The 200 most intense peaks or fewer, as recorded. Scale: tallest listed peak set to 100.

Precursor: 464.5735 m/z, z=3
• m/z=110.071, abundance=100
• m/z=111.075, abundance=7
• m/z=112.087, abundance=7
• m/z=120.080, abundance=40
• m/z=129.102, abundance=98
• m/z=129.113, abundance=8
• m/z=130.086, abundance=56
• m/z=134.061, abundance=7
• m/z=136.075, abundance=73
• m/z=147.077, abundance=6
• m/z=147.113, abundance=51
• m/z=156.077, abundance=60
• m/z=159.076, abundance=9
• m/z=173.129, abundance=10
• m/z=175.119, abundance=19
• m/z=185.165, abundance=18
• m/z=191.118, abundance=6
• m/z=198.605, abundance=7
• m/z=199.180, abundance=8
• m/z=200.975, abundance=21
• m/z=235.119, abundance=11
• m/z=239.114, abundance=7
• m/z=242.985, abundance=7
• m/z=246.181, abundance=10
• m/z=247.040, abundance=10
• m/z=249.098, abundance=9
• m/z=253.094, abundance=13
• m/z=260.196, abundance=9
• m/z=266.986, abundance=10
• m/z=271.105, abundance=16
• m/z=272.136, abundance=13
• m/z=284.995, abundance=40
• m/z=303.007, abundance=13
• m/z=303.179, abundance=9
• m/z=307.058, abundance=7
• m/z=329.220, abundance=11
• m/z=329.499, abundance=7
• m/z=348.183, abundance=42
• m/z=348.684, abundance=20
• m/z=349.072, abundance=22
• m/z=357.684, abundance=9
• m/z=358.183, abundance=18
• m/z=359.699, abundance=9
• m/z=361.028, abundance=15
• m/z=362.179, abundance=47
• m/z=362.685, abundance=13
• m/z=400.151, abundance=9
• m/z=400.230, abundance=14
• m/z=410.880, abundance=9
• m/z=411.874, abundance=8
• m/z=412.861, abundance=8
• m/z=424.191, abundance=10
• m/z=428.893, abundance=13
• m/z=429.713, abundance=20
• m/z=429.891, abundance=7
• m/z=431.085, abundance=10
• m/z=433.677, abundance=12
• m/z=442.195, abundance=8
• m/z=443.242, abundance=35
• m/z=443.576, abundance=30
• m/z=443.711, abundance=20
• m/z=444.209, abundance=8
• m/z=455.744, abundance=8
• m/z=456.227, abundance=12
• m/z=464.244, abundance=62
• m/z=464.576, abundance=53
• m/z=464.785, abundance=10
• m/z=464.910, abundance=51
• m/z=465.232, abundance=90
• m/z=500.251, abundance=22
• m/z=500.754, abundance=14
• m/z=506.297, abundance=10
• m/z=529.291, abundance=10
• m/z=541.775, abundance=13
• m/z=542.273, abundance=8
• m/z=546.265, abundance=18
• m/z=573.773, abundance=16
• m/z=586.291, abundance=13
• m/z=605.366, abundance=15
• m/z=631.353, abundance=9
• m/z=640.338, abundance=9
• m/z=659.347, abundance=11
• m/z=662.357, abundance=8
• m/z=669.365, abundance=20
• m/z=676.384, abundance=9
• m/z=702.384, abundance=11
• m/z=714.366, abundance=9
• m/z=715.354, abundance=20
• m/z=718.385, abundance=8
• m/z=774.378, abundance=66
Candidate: RDKEGHYIM[Oxidation]VK (99%)
Modified residues: oxidation on M9 | Chemical formula: C60H98N18O18S | Error: -2.9 ppm | Matched intensity: 44% | Bonds covered: 8 of 10 | Protein: LINE-1 retrotransposable element ORF2 protein (O00370) | Species: Homo sapiens | Precursor neutral mass: 1390.699 Da
Explained peaks: [(110.07, "imm. H"), (111.08, "imm. H 13C"), (112.09, "imm. R-NH3"), (129.10, "y1-H2O"), (129.11, "a1"), (130.09, "y1-NH3"), (136.08, "imm. Y"), (147.11, "y1"), (246.18, "y2"), (272.14, "b2"), (329.22, "y3-CH4SO"), (362.18, "b6++"), (400.23, "b3"), (424.19, "YIM[Oxidation] internal"), (443.24, "p-CH4SO+++"), (443.58, "p-CH4SO+++ 13C"), (443.71, "b7++"), (444.21, "b7++ 13C"), (464.58, "p+++"), (464.91, "p+++ 13C"), (500.25, "b8++"), (500.75, "b8++ 13C"), (506.30, "y4"), (573.77, "b9++"), (586.29, "b5"), (605.37, "y5-CH4SO"), (669.37, "y5")]

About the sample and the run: Organism: Homo sapiens. Purified recombinant human LINE-1 ORF2p was cross-linked with the reagent BS3 to obtain distance restraints for structural modelling. Full-length ORF2p was cross-linked at different BS3 amounts or times. The sample: material: purified full-length ORF2p protein; treatment: BS3 cross-linker. Proteins were subjected to digestion with trypsin. Instrument and fragmentation method: Orbitrap Exploris 480, HCD.